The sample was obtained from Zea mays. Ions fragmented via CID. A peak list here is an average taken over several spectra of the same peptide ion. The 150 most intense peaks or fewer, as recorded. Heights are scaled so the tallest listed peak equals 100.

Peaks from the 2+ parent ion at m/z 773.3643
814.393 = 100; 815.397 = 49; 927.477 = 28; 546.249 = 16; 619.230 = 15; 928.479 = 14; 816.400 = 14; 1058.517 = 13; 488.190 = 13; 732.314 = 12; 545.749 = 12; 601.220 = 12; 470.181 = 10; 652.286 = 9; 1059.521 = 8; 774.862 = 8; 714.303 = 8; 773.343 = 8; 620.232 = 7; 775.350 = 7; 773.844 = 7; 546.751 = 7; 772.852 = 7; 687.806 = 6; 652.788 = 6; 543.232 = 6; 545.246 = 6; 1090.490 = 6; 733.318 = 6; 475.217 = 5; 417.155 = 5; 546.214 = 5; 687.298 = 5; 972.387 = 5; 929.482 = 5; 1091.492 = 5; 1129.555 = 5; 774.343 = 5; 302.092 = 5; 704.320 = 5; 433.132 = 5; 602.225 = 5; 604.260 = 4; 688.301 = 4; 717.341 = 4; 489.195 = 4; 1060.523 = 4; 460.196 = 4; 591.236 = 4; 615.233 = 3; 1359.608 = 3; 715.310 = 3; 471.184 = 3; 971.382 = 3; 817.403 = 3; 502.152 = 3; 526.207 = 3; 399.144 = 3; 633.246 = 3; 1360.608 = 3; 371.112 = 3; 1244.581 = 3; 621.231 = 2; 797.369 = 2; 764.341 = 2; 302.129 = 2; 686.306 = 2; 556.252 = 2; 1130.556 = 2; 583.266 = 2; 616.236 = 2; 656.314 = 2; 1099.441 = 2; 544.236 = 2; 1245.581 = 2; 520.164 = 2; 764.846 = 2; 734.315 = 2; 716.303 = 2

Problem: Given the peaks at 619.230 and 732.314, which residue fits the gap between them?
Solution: The interval measures 113.084 and matches leucine or isoleucine (L/I), residue mass 113.084.

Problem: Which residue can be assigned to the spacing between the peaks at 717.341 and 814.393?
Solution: They sit 97.052 apart, and that matches proline (P) (residue mass 97.053).

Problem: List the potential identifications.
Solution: SVDDAMLPLEANDR
Confidence: 0.99

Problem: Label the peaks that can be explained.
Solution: 302.092 -> int. DDA, 302.129 -> b3, 399.144 -> b4-H2O, 417.155 -> b4, 433.132 -> int. DDAM, 460.196 -> a5, 470.181 -> b5-H2O, 471.184 -> b5-H2O iso1, 475.217 -> y4, 488.190 -> b5, 489.195 -> b5 iso1, 591.236 -> a6, 601.220 -> b6-H2O, 602.225 -> b6-H2O iso1, 604.260 -> y5, 619.230 -> b6, 620.232 -> b6 iso1, 621.231 -> b6 iso2, 704.320 -> a7, 714.303 -> b7-H2O, 715.310 -> b7-H2O iso1, 716.303 -> b7-H2O iso2, 717.341 -> y6, 732.314 -> b7, 733.318 -> b7 iso1, 734.315 -> b7 iso2, 764.341 -> parent-H2O(2+), 764.846 -> parent-H2O(2+) iso1, 773.343 -> parent(2+), 773.844 -> parent(2+) iso1, 774.343 -> parent(2+) iso2, 797.369 -> y7-NH3, 814.393 -> y7, 815.397 -> y7 iso1, 816.400 -> y7 iso2, 817.403 -> y7 iso3, 927.477 -> y8, 928.479 -> y8 iso1, 929.482 -> y8 iso2, 1058.517 -> y9, 1059.521 -> y9 iso1, 1060.523 -> y9 iso2, 1129.555 -> y10, 1130.556 -> y10 iso1, 1244.581 -> y11, 1245.581 -> y11 iso1, 1359.608 -> y12, 1360.608 -> y12 iso1

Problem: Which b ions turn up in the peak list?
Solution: b3, b4, b5, b6 and b7.

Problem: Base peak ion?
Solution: Identity of m/z 814.393: y7 - the last 7 residues (PLEANDR), charge 1+.

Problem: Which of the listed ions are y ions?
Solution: y4, y5, y6, y7, y8, y9, y10, y11 and y12.